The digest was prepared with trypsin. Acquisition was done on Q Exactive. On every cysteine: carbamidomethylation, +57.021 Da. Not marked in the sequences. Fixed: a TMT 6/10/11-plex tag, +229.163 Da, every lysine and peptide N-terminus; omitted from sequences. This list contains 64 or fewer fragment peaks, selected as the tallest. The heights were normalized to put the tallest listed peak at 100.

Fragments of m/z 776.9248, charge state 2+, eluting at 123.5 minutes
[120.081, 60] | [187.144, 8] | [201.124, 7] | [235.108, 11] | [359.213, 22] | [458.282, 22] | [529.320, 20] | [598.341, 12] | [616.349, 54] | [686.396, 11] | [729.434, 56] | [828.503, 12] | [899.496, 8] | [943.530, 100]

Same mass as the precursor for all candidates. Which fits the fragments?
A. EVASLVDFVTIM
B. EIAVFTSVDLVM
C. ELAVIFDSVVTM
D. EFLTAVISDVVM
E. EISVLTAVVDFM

A. Per candidate, the matched b and y ions number 7 for A, 1 for B, 1 for C, 1 for D and 1 for E.

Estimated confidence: 99%
Peak labels: b(1) (359.213) | b(2) (458.282) | b(3) (529.320) | b(4) (616.349) | b(5) (729.434) | b(6) (828.503) | b(7) (943.530) | b(4)-H2O (598.341) | internal SL (201.124) | Imm-F (120.081)